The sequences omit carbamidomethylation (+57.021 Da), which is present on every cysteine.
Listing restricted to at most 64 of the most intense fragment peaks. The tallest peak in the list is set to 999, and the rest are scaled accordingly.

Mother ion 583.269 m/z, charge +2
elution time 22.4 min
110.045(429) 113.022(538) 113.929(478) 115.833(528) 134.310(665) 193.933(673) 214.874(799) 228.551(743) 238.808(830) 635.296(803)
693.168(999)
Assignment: WCAIGHHER [60%]
Observed mass: 1164.523 Da
Peaks accounted for: 635.296 = y5

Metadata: The sample was prepared from Zalophus californianus. Experimental condition: material: plasma, undepleted. Protein cleavage by trypsin. Run on Orbitrap Fusion Lumos.